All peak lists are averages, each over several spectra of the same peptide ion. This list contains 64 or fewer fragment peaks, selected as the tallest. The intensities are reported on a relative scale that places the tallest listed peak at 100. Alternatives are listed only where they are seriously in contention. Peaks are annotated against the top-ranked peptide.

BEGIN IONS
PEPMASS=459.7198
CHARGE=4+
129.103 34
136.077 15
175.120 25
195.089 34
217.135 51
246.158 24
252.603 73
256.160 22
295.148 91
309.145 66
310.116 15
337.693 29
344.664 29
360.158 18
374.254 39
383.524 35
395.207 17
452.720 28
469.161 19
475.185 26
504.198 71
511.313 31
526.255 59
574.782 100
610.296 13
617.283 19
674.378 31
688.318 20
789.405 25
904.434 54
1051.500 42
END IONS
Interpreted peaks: 175.120 is y1; 246.158 is y2; 374.254 is y3; 511.313 is y4; 256.160 is y4^2; 674.378 is y5; 337.693 is y5^2; 789.405 is y6; 395.207 is y6^2; 904.434 is y7; 452.720 is y7^2; 1051.500 is y8; 526.255 is y8^2; 574.782 is y9^2; 383.524 is y9^3; 610.296 is y10^2; 195.089 is b2; 504.198 is b5; 252.603 is b5^2; 617.283 is b6; 309.145 is b6^2; 688.318 is b7; 344.664 is b7^2; 310.116 is internal GHD; 360.158 is internal PFD; 475.185 is internal PFDD; 136.077 is imm Y
First choice: GHGHDLAPFDDYHKAR
Posterior probability: 99%
Formula: C81H114N26O24 | Residues the ladder does not order: G1-H2, G3-D5

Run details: The sample comes from Escherichia coli. Acquired with HCD fragmentation.